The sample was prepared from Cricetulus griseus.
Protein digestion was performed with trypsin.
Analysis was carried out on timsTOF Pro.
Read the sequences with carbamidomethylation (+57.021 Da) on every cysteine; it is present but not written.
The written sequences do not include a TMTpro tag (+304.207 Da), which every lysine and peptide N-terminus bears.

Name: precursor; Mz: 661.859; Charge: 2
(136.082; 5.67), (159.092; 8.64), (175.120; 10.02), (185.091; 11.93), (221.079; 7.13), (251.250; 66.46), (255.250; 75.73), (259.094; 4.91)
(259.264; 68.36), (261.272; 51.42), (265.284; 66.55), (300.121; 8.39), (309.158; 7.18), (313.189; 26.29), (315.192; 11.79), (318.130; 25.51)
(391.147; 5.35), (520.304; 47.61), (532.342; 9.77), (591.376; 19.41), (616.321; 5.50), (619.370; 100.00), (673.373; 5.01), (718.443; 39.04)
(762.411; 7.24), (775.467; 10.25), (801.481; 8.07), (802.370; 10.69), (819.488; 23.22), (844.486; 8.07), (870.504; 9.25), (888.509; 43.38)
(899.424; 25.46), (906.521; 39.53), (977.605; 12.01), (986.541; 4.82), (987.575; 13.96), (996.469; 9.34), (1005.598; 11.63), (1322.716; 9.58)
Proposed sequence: GTGVVTSVPSD
Estimated probability: 99%
Molecular formula: C50[13C]7H96N12[15N]2O21
Observed mass: 1321.703 Da
Peptide ends: one end was not made by the enzyme
Stretches of unproven order: G1-G3, S10-D11
Interpreted peaks: {"y2 +SD": 221.079, "y3 +P": 318.130, "b3 +GTG": 520.304, "b4 +V": 619.370, "b5 +V": 718.443, "b6 +T": 819.488, "b7 +S": 906.521, "b8 +V": 1005.598, "y3-18": 300.121, "b6-18": 801.481, "b7-18": 888.509, "b8-18": 987.575, "a4": 591.376, "precursor": 1322.716}